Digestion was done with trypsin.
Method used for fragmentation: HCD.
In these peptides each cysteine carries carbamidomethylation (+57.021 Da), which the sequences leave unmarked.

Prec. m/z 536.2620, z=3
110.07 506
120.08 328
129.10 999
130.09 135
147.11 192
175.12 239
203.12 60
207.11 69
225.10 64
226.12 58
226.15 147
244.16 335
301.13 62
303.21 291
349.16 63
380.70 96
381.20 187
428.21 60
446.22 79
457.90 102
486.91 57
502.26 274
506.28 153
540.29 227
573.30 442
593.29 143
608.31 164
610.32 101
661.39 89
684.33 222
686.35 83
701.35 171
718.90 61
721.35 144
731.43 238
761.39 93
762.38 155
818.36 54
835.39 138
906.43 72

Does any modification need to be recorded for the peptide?
No, none to report.

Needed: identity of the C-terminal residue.
Lysine, i.e. K.

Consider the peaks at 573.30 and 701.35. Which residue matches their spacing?
Delta = 128.05; match: glutamine (Q) (residue mass 128.06).

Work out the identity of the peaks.
129.10 y1-H2O, 573.30 y6, 244.16 y2, 120.08 imm F, 502.26 y5, 684.33 y7-NH3, 147.11 y1, 701.35 y7, 226.15 y2-H2O, 721.35 b6, 593.29 b5, 835.39 b7, 130.09 y1-NH3, 446.22 b4, 906.43 b8, 428.21 b4-H2O, 818.36 b7-NH3

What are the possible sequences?
KTESFQNAQAGSNPK
Conf.: 99%

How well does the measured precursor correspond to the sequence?
-6.5 ppm, based on a calculated m/z of 536.2655.